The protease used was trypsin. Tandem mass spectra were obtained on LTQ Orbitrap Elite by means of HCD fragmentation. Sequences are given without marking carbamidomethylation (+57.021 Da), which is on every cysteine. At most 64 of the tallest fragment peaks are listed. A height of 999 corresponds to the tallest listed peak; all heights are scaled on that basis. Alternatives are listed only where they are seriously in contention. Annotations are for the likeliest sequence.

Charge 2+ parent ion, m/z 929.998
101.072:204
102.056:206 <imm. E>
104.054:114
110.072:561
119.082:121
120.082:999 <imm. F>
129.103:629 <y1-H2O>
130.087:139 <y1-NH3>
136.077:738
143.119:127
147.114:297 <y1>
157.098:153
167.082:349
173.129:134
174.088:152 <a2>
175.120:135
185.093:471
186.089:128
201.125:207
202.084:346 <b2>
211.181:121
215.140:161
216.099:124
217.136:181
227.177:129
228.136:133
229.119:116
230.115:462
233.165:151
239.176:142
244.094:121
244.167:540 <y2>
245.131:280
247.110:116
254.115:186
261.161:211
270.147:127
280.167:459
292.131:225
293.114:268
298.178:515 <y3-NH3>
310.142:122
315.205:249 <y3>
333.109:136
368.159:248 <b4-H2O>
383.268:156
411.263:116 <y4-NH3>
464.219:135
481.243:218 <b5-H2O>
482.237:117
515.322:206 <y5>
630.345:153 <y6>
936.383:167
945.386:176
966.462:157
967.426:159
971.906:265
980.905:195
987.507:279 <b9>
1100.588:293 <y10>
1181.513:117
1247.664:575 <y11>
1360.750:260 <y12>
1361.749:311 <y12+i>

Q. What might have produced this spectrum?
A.
1. NSPSIIFIDEIDSIAPK - almost certain, 99%

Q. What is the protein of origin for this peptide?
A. AAA family ATPase (CDC48, Q59WG3), residues 307 to 323.